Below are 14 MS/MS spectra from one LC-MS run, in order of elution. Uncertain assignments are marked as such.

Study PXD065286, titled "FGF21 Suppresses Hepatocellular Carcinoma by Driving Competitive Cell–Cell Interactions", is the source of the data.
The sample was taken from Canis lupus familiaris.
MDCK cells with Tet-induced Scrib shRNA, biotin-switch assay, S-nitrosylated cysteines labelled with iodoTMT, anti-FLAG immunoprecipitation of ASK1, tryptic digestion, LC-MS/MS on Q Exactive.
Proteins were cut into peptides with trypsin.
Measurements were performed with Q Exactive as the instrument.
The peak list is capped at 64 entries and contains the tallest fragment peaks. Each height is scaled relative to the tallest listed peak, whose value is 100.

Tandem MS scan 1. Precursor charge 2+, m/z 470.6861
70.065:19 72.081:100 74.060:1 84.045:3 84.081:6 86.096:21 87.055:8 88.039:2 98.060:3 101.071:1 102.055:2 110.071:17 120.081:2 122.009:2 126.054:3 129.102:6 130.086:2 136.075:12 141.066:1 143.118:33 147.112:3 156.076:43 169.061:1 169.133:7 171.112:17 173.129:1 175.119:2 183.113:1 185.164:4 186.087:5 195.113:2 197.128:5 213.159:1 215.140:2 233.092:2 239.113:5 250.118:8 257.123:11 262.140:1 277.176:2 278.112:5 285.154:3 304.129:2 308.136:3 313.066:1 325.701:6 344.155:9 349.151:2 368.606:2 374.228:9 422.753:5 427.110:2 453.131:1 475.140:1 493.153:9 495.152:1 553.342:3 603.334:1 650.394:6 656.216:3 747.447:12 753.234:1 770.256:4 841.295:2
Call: VANYC[+45.9877]STH, probability 90%
Peak identities: Imm-V at 72.081, Imm-T at 74.060, Imm-N at 87.055, Imm-H at 110.071, Imm-Y at 136.075, a2 at 143.118, y1 at 156.076, b2 at 171.112, int. AN at 186.087, y2-18 at 239.113, int. NY-28 at 250.118, y2 at 257.123, int. NY at 278.112, b3 at 285.154, int. YC[+45.9877] at 313.066, y3 at 344.155, int. ANY at 349.151, int. NYC[+45.9877] at 427.110, y4-18 at 475.140, y4 at 493.153, y5 at 656.216, y6-17 at 753.234, y6 at 770.256, y7 at 841.295

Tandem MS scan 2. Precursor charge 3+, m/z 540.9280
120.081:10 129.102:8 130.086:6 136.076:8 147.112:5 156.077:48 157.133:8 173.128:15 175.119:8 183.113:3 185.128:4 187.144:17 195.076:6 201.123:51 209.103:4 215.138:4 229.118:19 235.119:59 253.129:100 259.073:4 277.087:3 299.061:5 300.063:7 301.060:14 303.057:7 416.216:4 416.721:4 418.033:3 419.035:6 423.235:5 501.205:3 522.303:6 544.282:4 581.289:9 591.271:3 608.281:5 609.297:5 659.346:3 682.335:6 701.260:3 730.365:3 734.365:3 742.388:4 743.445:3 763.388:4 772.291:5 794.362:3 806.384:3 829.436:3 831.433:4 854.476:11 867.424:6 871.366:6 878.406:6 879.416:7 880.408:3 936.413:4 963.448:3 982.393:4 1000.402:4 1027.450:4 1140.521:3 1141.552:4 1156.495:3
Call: VEM(+15.99)EDAHTAVVGIPH, probability 80%; else other, probability 20%
Peak identities: y1 at 156.077, a2 at 201.123, b2 at 229.118, y2-18 at 235.119, y2 at 253.129, y4 at 423.235, y5 at 522.303, b9-18 at 982.393, b9 at 1000.402

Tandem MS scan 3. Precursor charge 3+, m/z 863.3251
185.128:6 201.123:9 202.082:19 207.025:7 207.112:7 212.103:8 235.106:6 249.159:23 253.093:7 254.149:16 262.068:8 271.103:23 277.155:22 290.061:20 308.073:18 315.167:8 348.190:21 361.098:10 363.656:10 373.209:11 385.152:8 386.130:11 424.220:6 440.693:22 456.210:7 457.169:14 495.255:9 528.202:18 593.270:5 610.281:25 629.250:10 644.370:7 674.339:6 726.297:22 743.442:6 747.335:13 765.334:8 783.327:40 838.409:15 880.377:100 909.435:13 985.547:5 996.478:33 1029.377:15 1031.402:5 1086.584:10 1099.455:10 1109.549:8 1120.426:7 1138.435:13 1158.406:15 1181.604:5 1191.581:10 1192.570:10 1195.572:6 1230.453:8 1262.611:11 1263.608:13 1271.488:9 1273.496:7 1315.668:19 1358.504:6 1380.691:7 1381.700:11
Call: C[+45.9877]GTAYEDKEDLSSNC[+45.9877]PGPTAADHD, probability 90%
Peak identities: int. LS at 201.123, int. SN at 202.082, b2 at 207.025, int. AY-28 at 207.112, int. AY at 235.106, y2-18 at 253.093, y2 at 271.103, b3-18 at 290.061, b3 at 308.073, b4-18 at 361.098, y7(2+) at 363.656, y3 at 386.130, int. PGPTA at 424.220, y9(2+) at 440.693, int. PTAAD at 456.210, y4 at 457.169, int. PGPTAA at 495.255, y5 at 528.202, int. PTAADH at 593.270, y6 at 629.250, y7 at 726.297, y8 at 783.327, y9 at 880.377, y10 at 1029.377, b10 at 1158.406, y12 at 1230.453, b11 at 1271.488

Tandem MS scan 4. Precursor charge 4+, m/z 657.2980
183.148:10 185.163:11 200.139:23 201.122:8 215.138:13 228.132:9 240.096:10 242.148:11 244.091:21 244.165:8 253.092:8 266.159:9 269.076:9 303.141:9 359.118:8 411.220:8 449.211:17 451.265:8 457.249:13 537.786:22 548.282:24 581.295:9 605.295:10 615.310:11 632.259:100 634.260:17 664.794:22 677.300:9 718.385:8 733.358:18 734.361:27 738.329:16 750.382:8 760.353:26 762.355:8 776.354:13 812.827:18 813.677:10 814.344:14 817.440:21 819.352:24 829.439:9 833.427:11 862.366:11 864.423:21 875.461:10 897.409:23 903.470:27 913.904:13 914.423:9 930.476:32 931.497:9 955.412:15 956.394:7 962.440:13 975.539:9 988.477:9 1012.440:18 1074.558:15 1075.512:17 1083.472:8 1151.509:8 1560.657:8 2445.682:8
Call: AVLYRN[+0.9840]GQVC[+45.9877]FSTQDHKPC[+45.9877]NPR, probability 90%
Peak identities: y7(2+) at 449.211, int. LYRN[+0.9840] at 548.282, y5 at 632.259, y11(2+) at 664.794, b6 at 718.385, y12(2+) at 738.329, y6 at 760.353, y13(2+) at 812.827, y20(3+) at 819.352, y14(2+) at 862.366, y7 at 897.409, b8 at 903.470, y8 at 1012.440

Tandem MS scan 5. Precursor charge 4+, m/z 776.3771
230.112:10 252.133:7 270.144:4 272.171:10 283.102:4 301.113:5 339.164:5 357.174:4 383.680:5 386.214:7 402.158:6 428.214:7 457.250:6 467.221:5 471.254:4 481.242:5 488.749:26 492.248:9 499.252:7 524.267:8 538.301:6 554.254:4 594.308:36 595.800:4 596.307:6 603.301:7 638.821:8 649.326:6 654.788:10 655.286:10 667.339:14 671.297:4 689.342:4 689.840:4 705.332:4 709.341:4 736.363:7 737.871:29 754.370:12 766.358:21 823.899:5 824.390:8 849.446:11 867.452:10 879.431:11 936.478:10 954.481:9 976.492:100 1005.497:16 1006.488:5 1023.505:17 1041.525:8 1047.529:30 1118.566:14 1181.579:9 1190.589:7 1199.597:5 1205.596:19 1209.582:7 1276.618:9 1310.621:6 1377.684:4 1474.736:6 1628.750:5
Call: TVTVHESLSSWTQGDPTASAAPLGDHANPR, probability 99%
Theoretical neutral mass: 3101.4803 Da
Error: -0.3 ppm
Bond coverage: 21 of 29
Peak identities: int. TQ at 230.112, int. PTA-18 at 252.133, int. PTA at 270.144, y2 at 272.171, int. QGD at 301.113, int. PTAS at 357.174, y7(2+) at 383.680, y3 at 386.214, int. TQGD at 402.158, int. PTASA at 428.214, y4 at 457.250, int. TVHE at 467.221, y9(2+) at 488.749, y15(3+) at 492.248, int. PTASAA at 499.252, y10(2+) at 524.267, b5 at 538.301, y5 at 594.308, y12(2+) at 603.301, y13(2+) at 638.821, b6-18 at 649.326, b6 at 667.339, y14(2+) at 689.342, y14(2+) 13C at 689.840, y6 at 709.341, b7-18 at 736.363, y15(2+) at 737.871, b7 at 754.370, y7 at 766.358, y17(2+) at 823.899, b8-18 at 849.446, b8 at 867.452, y8 at 879.431, b9-18 at 936.478, b9 at 954.481, y9 at 976.492, b10-18 at 1023.505, b10 at 1041.525, y10 at 1047.529, y11 at 1118.566, y12 at 1205.596, b11-18 at 1209.582, b12-18 at 1310.621, y14 at 1377.684, y15 at 1474.736, b15 at 1628.750

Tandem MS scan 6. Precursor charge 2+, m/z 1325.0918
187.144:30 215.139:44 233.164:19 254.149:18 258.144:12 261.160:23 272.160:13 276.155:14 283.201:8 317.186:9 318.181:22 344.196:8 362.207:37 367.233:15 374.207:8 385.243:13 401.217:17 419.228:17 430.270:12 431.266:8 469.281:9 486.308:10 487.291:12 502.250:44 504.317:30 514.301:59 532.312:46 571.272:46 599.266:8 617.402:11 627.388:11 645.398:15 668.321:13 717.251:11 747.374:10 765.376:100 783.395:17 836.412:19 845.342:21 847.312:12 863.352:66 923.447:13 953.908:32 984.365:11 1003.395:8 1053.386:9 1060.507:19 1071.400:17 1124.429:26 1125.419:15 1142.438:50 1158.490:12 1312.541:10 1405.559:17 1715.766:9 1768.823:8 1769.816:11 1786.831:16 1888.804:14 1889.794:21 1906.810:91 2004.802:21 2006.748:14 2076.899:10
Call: TLFLGIPDENFEDHSAPPS(+79.97)PEEK, probability 95%
Theoretical neutral mass: 2648.1683 Da
Error: +0.3 ppm
Bond coverage: 8 of 22
Peak identities: a2 at 187.144, b2 at 215.139, int. LF-28 at 233.164, y2-18 at 258.144, int. LF at 261.160, y2 at 276.155, int. FLG at 318.181, b3-18 at 344.196, b3 at 362.207, int. LFLG at 431.266, y4 at 502.250, a5 at 504.317, b5-18 at 514.301, b5 at 532.312, y5-98 at 571.272, a6 at 617.402, b6-18 at 627.388, b6 at 645.398, y6-98 at 668.321, int. PPS(+79.97)PEE at 717.251, y7-98 at 765.376, y8-98 at 836.412, y7-18 at 845.342, y7 at 863.352, y9-98 at 923.447, y17-98(2+) at 953.908, y10-98 at 1060.507, y10 at 1158.490, b16-18 at 1768.823, b16-17 at 1769.816, b16 at 1786.831, y17-98 at 1906.810, y17 at 2004.802, y19-98 at 2076.899

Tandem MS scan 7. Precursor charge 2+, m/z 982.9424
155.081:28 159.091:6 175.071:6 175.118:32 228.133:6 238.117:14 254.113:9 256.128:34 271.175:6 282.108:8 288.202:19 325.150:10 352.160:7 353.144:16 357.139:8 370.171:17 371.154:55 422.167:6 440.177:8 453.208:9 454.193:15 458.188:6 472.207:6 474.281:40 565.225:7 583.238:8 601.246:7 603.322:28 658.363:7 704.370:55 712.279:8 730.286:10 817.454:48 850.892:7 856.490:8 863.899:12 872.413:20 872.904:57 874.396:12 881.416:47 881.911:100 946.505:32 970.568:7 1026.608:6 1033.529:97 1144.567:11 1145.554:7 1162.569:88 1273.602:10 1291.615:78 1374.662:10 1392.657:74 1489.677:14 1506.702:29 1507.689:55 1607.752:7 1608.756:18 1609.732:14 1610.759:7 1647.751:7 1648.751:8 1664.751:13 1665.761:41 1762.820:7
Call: DSPGTN(+0.98)TEESELTEWLR, probability 75%; else DSPGTNTEESELTEWLR at M+1, probability 25%
Peak identities, taking the likeliest candidate: int. PG at 155.081, Imm-W at 159.091, a2 at 175.071, y1 at 175.118, int. PGT-18 at 238.117, int. PGT at 256.128, y2-17 at 271.175, b3-18 at 282.108, y2 at 288.202, b4 at 357.139, int. PGTN(+0.98) at 371.154, b5-18 at 440.177, b5 at 458.188, y3 at 474.281, int. PGTN(+0.98)TE at 601.246, y4 at 603.322, y5 at 704.370, y6 at 817.454, y15-18(2+) at 872.904, y15(2+) at 881.911, y7 at 946.505, y8 at 1033.529, y9-18 at 1144.567, y9-17 at 1145.554, y9 at 1162.569, y10-18 at 1273.602, y10 at 1291.615, y11-18 at 1374.662, y11 at 1392.657, y12-18 at 1489.677, y12 at 1507.689, y14-18 at 1647.751, y14-18 13C at 1648.751, y14 at 1665.761, y15 at 1762.820

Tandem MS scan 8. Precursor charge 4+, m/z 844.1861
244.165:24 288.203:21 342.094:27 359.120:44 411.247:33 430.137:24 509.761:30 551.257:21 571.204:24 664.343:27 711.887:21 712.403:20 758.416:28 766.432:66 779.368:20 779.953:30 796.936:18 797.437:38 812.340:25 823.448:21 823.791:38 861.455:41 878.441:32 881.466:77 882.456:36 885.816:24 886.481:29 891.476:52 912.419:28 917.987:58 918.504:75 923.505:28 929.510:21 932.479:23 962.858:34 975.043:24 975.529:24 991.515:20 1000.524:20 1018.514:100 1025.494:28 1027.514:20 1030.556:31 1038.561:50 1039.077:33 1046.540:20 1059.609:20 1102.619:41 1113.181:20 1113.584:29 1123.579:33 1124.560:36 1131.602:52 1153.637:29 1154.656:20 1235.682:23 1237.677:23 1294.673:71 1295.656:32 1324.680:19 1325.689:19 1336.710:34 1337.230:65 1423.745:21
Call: DNEQ(+0.98)TIGFYTKQILEGLKYLHDNQIVHR, probability 40%; else DNEQTIGFYTKQILEGLKYLHDNQIVHR at M+1, probability 30%; else DNEQTIGFYTKQ(+0.98)ILEGLKYLHDNQIVHR, probability 15%; else other, probability 15%
Peak identities, taking the likeliest candidate: b3-17 at 342.094, b3 at 359.120, y3 at 411.247, y8(2+) at 509.761, b5-18 at 571.204, y11(2+) at 711.887, y6 at 766.432, y13(2+) at 796.936, y20(3+) at 823.448, y14(2+) at 861.455, y7 at 881.466, y22(3+) at 891.476, y15(2+) at 917.987, y24(3+) at 962.858, y8-18 at 1000.524, y8 at 1018.514, y17(2+) at 1038.561, y18(2+) at 1102.619, y9-18 at 1113.584, y9 at 1131.602, y10 at 1294.673, b22-18(2+) at 1295.656, y22(2+) at 1336.710

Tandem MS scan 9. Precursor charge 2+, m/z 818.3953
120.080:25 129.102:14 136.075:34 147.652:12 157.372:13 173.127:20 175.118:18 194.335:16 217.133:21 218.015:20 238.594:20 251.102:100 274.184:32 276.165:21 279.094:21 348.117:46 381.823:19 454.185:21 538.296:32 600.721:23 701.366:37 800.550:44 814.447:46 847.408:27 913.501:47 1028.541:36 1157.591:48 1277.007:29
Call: DYSLEDVLYYVTR, probability 99%
Theoretical neutral mass: 1634.7828 Da
Error: -4.1 ppm
Bond coverage: 9 of 12
Peak identities: Imm-Y at 136.075, y1 at 175.118, a2 at 251.102, y2 at 276.165, b2 at 279.094, b3-18 at 348.117, y4 at 538.296, y5 at 701.366, y6 at 814.447, y7 at 913.501, y8 at 1028.541, y9 at 1157.591

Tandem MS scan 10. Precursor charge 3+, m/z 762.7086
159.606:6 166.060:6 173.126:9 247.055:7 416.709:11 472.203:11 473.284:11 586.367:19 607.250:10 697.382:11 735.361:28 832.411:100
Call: GMYGIENEVFLSLPC[+45.9877]ILNAR at M+1, probability 60%; else other, probability 40%
Peak identities: int. PC[+45.9877] at 247.055, y7(2+) at 416.709, int. ENEV at 472.203, y4 at 473.284, y5 at 586.367, y6 at 735.361, y7 at 832.411

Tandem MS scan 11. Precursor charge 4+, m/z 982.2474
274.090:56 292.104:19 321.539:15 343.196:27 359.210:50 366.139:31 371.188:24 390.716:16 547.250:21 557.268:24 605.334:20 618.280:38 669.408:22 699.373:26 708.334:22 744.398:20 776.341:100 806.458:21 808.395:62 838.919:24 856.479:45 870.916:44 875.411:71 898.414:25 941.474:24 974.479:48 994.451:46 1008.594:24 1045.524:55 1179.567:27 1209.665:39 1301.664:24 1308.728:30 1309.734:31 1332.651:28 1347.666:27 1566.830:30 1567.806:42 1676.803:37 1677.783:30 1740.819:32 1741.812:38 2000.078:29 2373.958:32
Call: VNVTVRPGLAM[+15.9949]AVN[+0.9840]GSPEPC[+45.9877]AQLLISSIAVVGTAEENR, probability 40%; else VNVTVRPGLAMAVNGSP[+15.9949]EPC[+45.9877]AQLLISSIAVVGTAEENR at M+1, probability 10%; else VNVTVRPGLAMAVNGSPEP[+15.9949]C[+45.9877]AQLLISSIAVVGTAEENR at M+1, probability 10%; else other, probability 40%
Peak identities, taking the likeliest candidate: y4 at 547.250, int. PGLAM[+15.9949]A at 557.268, y5 at 618.280, b6 at 669.408, y7 at 776.341, b8-17 at 806.458, y8 at 875.411, y9 at 974.479, y10 at 1045.524, y13 at 1332.651, b31-18(2+) at 1566.830

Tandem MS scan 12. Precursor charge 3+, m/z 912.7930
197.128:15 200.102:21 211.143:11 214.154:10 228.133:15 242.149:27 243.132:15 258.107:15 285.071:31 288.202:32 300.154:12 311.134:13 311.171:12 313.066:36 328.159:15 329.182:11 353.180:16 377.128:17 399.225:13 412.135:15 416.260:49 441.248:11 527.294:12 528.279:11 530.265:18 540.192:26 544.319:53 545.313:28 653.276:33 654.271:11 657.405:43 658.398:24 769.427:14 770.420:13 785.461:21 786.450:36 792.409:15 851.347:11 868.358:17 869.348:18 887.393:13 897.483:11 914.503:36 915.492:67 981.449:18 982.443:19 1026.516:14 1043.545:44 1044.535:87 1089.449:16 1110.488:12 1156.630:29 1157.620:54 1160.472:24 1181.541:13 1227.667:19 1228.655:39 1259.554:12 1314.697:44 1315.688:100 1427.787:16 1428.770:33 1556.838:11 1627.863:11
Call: YC[+45.9877]VQLSQ[+0.9840]IQAQISALEEQLQQIR, probability 35%; else YC[+45.9877]VQLSQIQAQISALEEQ[+0.9840]LQQIR, probability 30%; else YC[+45.9877]VQLSQIQ[+0.9840]AQISALEEQLQQIR, probability 10%; else YC[+45.9877]VQLSQIQAQ[+0.9840]ISALEEQLQQIR, probability 5%; else other, probability 20%
Peak identities, taking the likeliest candidate: int. QA at 200.102, int. QL-28 at 214.154, int. VQ at 228.133, int. QL at 242.149, int. Q[+0.9840]I at 243.132, int. EQ at 258.107, a2 at 285.071, y2 at 288.202, int. QLS-18 at 311.171, b2 at 313.066, int. QAQ at 328.159, int. QLS at 329.182, int. C[+45.9877]VQ at 377.128, b3 at 412.135, y3 at 416.260, int. IQAQ at 441.248, y4-17 at 527.294, b4 at 540.192, y4 at 544.319, b5 at 653.276, y5 at 657.405, y6 at 785.461, b7-18 at 851.347, b7 at 869.348, y7-17 at 897.483, y7 at 914.503, b8 at 982.443, y8-17 at 1026.516, y8 at 1043.545, b9 at 1110.488, y9 at 1156.630, y10 at 1227.667, y11 at 1314.697, y12 at 1427.787

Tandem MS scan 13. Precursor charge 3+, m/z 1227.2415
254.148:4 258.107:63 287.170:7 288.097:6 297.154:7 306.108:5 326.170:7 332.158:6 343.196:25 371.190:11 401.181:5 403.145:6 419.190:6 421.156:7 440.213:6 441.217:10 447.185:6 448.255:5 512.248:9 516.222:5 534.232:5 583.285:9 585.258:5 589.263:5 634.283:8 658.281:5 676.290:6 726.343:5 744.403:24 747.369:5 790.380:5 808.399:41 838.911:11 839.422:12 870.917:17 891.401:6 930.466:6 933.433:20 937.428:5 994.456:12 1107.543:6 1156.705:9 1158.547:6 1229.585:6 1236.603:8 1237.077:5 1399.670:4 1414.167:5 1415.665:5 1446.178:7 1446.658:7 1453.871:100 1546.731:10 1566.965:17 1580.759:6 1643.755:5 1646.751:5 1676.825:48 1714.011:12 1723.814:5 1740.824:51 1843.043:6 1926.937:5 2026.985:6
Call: AADIW[+31.9898]SLGC[+45.9877]TIIEMATGKPPFYELGEPQAAM[+15.9949]FK, probability 40%; else other, probability 60%
Peak identities: b3 at 258.107, int. TGK at 287.170, int. PQA at 297.154, a4 at 343.196, b4 at 371.190, int. IW[+31.9898]S-18 at 401.181, int. IW[+31.9898]S at 419.190, int. LGC[+45.9877]T at 421.156, y3 at 441.217, int. DIW[+31.9898] at 447.185, y4-64 at 448.255, y4 at 512.248, y5 at 583.285, b5 at 589.263, int. PPFYE at 634.283, b6-18 at 658.281, b6 at 676.290, y7-64 at 744.403, int. PPFYEL at 747.369, y7 at 808.399, y15-64(2+) at 838.911, y15(2+) at 870.917, y9-64 at 930.466, y8 at 937.428, y9 at 994.456, y10 at 1107.543, y11 at 1236.603, y12 at 1399.670, y26-64(2+) at 1414.167, y26(2+) at 1446.178, y13 at 1546.731, y14 at 1643.755, y29-17(2+) at 1646.751, y15-64 at 1676.825, y15-17 at 1723.814, y15 at 1740.824, y18 at 2026.985

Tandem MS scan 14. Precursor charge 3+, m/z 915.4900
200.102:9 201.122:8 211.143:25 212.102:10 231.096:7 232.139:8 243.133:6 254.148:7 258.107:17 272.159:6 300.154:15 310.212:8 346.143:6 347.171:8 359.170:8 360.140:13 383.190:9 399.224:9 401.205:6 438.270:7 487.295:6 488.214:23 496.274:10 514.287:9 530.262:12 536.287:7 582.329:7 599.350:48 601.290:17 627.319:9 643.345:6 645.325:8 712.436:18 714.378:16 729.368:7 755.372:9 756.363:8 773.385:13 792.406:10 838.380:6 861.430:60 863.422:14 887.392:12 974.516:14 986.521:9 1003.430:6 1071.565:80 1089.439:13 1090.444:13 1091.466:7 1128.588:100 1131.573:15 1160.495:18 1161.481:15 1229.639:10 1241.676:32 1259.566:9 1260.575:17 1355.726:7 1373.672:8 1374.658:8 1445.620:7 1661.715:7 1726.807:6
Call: GLTELMQP[+15.9949]NFELLLGPIC[+45.9877]LPLVDR at M+1, probability 90%
Peak identities: int. PI at 211.143, int. TE at 231.096, int. EL at 243.133, b3-18 at 254.148, b3 at 272.159, int. PLV at 310.212, int. PIC[+45.9877] at 360.140, b4-18 at 383.190, b4 at 401.205, b5-18 at 496.274, b5 at 514.287, y9(2+) at 536.287, y5-17 at 582.329, y5 at 599.350, b6-18 at 627.319, b6 at 645.325, y6 at 712.436, b7-18 at 755.372, b7-17 at 756.363, b7 at 773.385, y7 at 861.430, y8 at 974.516, y9 at 1071.565, y10 at 1128.588, y11 at 1241.676, b11-17 at 1259.566, b11-17 13C at 1260.575